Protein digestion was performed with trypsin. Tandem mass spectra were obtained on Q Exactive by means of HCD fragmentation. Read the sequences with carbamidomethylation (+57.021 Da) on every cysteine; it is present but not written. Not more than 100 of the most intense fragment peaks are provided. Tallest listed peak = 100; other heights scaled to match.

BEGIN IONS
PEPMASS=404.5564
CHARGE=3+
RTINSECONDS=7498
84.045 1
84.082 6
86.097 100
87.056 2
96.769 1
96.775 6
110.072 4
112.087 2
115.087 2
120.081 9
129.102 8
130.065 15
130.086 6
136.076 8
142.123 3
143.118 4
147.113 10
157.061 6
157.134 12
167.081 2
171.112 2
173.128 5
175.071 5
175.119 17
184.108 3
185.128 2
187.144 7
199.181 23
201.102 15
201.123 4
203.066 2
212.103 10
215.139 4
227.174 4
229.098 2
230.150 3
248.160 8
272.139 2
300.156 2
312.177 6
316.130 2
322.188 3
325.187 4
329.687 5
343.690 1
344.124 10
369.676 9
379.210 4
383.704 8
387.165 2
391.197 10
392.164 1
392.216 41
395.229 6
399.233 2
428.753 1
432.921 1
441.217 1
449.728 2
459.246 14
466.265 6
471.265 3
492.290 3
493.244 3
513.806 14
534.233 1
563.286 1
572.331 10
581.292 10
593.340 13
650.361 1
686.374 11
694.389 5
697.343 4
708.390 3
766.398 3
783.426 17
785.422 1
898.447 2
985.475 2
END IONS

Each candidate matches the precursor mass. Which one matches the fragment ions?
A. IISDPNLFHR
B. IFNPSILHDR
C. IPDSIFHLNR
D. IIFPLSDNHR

IISDPNLFHR, listed as A. How many b and y ions does each candidate match? 13 for A, 1 for B, 3 for C and 5 for D.

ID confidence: confident
Peak annotations: 86.097 immonium L/I, 87.056 immonium N, 110.072 immonium H, 112.087 immonium R-NH3, 120.081 immonium F, 173.128 internal IS-CO, 175.071 internal SD-CO, 175.119 y1, 184.108 internal PN-CO, 199.181 a2, 201.123 internal IS, 203.066 internal SD, 212.103 internal PN, 227.174 b2, 300.156 y7^3, 312.177 y2, 325.187 internal PNL, 343.690 y5^2, 383.704 y6-NH3^2, 392.216 y6^2, 441.217 y7-NH3^2, 449.728 y7^2, 459.246 y3, 493.244 y8^2, 572.331 y4, 686.374 y5, 766.398 y6-NH3, 783.426 y6, 898.447 y7, 985.475 y8